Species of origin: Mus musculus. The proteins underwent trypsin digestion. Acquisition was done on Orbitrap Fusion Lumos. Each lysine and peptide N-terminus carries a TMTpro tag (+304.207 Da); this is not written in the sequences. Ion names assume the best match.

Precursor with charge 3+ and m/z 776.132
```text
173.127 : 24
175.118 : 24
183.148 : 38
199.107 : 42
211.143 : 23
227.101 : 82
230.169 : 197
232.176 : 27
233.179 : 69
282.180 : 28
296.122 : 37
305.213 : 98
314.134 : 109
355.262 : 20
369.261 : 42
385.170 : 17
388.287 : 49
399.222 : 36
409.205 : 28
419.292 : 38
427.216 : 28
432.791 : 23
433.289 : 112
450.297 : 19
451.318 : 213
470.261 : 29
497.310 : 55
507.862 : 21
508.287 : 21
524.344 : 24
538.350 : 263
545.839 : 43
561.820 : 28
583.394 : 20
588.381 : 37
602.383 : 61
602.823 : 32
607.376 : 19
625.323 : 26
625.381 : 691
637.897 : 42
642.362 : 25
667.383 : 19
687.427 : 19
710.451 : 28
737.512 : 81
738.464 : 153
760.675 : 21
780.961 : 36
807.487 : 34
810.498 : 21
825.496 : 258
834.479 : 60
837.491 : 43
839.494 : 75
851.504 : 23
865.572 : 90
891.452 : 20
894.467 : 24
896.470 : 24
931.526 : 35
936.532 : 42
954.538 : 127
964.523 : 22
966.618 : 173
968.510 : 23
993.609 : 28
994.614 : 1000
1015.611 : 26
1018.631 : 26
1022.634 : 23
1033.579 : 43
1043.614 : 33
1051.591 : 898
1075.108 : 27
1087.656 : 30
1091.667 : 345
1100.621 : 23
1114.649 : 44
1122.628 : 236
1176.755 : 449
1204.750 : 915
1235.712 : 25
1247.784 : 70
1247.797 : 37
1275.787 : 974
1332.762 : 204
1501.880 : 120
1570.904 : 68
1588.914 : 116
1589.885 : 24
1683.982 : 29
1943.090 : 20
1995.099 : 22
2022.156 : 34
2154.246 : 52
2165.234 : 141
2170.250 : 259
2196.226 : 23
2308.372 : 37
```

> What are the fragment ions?
451.318,y1 +K
538.350,y2 +S
625.381,y3 +S
738.464,y4 +I
825.496,y5 +S
954.538,y6 +E
1051.591,y7 +P
1122.628,y8 +A
561.820,y8^2
1235.712,y9 +I
1332.762,y10 +P
737.512,b1 +K
369.261,b1^2
865.572,b2 +Q
433.289,b2^2
994.614,b3 +E
1091.667,b4 +P
1204.750,b5 +I
1275.787,b6 +A
1501.880,b8 +PE
1588.914,b9 +S
851.504,b10^2 +I
607.376,y3-H2O
807.487,y5-H2O
936.532,y6-H2O
1033.579,y7-H2O
1570.904,b9-H2O
1683.982,b10-H2O
966.618,a3
1176.755,a5
1247.797,a6
183.148,int. PI-CO
199.107,int. EP-CO
211.143,int. PI
227.101,int. EP
282.180,int. PIA
296.122,int. PES-H2O
314.134,int. PES
385.170,int. APES
427.216,int. PESI
305.213,whole tag

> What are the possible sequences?
* KQEPIAPESISSK [high]

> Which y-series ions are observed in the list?
y1, y2, y3, y4, y5, y6, y7, y8, y9 and y10.